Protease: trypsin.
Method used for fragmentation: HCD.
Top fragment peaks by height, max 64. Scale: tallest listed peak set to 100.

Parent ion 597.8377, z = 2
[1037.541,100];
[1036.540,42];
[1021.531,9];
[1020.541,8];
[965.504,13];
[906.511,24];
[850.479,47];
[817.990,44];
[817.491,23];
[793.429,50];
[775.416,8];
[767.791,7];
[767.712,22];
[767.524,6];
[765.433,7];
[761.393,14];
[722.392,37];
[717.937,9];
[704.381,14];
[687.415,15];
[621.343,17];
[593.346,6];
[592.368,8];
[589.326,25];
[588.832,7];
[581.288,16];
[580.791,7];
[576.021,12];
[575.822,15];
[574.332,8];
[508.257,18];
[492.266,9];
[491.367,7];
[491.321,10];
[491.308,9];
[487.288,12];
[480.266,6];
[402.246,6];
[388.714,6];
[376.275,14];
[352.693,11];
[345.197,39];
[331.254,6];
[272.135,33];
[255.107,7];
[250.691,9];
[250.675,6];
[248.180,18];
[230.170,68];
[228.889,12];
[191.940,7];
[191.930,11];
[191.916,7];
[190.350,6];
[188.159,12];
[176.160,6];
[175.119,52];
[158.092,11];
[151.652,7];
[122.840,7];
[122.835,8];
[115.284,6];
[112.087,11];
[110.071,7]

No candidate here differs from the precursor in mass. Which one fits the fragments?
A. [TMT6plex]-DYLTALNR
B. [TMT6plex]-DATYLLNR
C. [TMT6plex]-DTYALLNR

(A)

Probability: 99%
Ion assignments: 112.087 immonium R-NH3; 158.092 y1-NH3; 175.119 y1; 230.170 intact tag; 272.135 y2-NH3; 345.197 b1; 402.246 y3; 480.266 a2; 508.257 b2; 574.332 y5; 588.832 precursor-H2O++; 589.326 precursor-NH3++; 593.346 a3; 621.343 b3; 687.415 y6; 704.381 b4-H2O; 722.392 b4; 765.433 a5; 775.416 b5-H2O; 793.429 b5; 850.479 y7; 906.511 b6